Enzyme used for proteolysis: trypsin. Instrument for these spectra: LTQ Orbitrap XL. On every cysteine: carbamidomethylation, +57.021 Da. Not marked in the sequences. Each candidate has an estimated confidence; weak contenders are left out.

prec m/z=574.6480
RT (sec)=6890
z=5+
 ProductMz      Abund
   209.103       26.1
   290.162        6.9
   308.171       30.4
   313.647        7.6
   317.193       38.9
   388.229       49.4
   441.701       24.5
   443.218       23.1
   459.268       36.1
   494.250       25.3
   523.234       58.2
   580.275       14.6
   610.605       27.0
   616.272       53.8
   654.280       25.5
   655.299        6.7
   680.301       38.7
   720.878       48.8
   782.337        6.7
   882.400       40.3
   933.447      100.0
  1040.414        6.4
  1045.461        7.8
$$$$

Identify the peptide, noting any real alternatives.
HAVWCQEEPMNQGAWYSSQHHMR (99%)

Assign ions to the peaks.
ion	m/z
b(2)+	209.103
b(3)-H2O+	290.162
b(3)+	308.171
y(7)++	441.701
y(3)+	443.218
b(4)+	494.250
y(8)++	523.234
y(4)+	580.275
y(15)+++	610.605
y(9)++	616.272
b(5)+	654.280
y(11)++	680.301
b(6)+	782.337
y(7)+	882.400
b(8)+	1040.414
y(8)+	1045.461

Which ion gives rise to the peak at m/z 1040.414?
m/z 1040.414 is b(8)+: the first 8 residues (HAVWCQEE), charge 1+.

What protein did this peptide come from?
2-oxoglutarate dehydrogenase E1 component (sucA, Q88FA9), residues 876 to 898.

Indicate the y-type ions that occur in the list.
y3, y4, y7, y8, y9, y11 and y15.